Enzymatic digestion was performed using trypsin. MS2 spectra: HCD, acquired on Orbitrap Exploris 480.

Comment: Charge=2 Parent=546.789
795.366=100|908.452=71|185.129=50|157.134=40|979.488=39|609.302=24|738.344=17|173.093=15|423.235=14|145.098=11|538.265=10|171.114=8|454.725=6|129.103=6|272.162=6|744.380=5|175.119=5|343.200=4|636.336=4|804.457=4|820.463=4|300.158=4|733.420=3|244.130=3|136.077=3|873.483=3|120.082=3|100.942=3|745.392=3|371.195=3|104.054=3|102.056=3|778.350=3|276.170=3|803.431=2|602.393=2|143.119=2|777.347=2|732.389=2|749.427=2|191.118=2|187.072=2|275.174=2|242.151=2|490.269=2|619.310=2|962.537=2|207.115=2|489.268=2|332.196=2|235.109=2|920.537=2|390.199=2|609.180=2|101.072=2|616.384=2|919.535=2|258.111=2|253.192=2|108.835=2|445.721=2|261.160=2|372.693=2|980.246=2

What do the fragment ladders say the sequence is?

A precursor at m/z 546.789 with charge 2+ means a neutral mass of 1091.563 Da.

y series, C-terminal end first, starting from the mass of water plus a proton (19.018):
y1 175.119: +156.101 = R
y2 276.170: +101.051 = T
y3 423.235: +147.065 = F
y4 538.265: +115.030 = D
y5 609.302: +71.037 = A
y6 738.344: +129.042 = E
y7 795.366: +57.022 = G
y8 908.452: +113.086 = L/I
y9 979.488: +71.036 = A
MH+ minus the last y ion: 113.08 = L/I

The match is the peptide IALGEADFTR. Its calculated mass is 1091.561 Da. The masses do not tell L from I, so that choice is not read from the ladders.

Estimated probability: 0.99
Fragment matches: 795.366 y(7) | 908.452 y(8) | 185.129 b(2) | 157.134 a(2) | 979.488 y(9) | 609.302 y(5) | 738.344 y(6) | 423.235 y(3) | 538.265 y(4) | 171.114 internal LG | 454.725 y(8)^2 | 175.119 y(1) | 300.158 internal LGE | 120.082 immonium F | 371.195 internal ALGE | 102.056 immonium E | 276.170 y(2) | 143.119 internal LG-CO | 187.072 internal GE | 242.151 internal ALG | 258.111 internal GEA | 445.721 y(8)-H2O^2